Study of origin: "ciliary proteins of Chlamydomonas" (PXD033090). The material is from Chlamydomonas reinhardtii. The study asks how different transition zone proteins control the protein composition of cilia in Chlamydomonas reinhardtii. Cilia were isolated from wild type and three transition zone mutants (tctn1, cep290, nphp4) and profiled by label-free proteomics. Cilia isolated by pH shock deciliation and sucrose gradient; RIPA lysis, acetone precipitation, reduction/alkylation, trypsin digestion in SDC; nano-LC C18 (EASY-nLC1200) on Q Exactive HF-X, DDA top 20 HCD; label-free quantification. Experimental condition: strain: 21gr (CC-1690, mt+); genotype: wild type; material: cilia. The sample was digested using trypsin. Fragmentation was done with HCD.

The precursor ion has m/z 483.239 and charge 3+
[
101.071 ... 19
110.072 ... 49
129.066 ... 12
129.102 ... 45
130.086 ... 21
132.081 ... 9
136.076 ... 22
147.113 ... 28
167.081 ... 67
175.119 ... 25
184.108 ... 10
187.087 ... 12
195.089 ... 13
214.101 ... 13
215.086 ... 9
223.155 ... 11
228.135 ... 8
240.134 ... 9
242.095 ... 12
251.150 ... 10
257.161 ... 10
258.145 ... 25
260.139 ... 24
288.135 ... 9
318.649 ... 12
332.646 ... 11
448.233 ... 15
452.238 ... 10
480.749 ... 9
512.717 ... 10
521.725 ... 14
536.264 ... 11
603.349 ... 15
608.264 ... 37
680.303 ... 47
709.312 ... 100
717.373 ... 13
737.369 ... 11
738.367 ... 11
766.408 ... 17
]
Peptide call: QMVEGHYTNLQK
ID confidence: 90%
Mods: none | Share of listed intensity explained: 39% | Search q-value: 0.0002 | Source protein: MIR domain-containing protein (CHLRE_16g665450v5, A0A2K3CTW4) | Position in protein: 2406-2417 | Residues the ladder does not order: Q1-E4, T8-Q11
Assignments:
* 110.07 = H immonium
* 129.10 = y1-H2O+
* 147.11 = y1+
* 258.15 = y2-NH3+
* 136.08 = Y immonium
* 130.09 = y1-NH3+
* 101.07 = a1+
* 766.41 = y6+
* 603.35 = y5+
* 521.73 = b9-H2O++
* 242.10 = b2-H2O+
* 332.65 = b6-H2O++
* 536.26 = y9-H2O++
* 452.24 = y7++
* 257.16 = y2-H2O+
* 480.75 = y8++